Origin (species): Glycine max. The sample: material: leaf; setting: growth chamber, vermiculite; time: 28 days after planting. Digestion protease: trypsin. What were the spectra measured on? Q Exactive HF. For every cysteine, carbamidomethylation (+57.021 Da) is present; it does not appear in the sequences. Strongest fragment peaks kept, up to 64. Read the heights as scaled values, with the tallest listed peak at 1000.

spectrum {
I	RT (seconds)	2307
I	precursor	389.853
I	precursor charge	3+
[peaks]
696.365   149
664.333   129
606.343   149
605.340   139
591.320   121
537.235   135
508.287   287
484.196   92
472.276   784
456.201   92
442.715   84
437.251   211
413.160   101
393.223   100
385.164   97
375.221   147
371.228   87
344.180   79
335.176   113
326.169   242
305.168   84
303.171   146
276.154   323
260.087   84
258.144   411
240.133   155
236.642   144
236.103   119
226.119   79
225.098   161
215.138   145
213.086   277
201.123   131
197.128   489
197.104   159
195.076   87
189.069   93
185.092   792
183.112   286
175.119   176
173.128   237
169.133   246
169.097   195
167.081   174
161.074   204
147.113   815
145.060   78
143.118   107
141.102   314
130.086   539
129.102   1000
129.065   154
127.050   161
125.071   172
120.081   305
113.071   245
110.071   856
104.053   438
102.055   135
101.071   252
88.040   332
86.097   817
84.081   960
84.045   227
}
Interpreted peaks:
- y1 +K, 147.113
- y2 +E, 276.154
- y3 +V, 375.221
- y4 +P, 472.276
- y4++, 236.642
- y5++ +H, 305.168
- y6 +S, 696.365
- y8++ +GM, 442.715
- b2 +DP, 213.086
- y1-H2O, 129.102
- y1-NH3, 130.086
- y2-H2O, 258.144
- y5-H2O, 591.320
- b2-H2O, 195.076
- a1, 88.040
- a2, 185.092
- int. PAG, 226.119
- int. PVE, 326.169
- int. GMSH, 413.160
- immonium E-H2O, 84.045
- immonium K-NH3, 84.081
- immonium E, 102.055
- immonium M, 104.053
- immonium H, 110.071
Peptide: DPAGMSHPVEK (99%)
Monoisotopic mass: 1166.5390 Da
Explained intensity: 55%
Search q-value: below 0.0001
Measured neutral mass: 1166.537 Da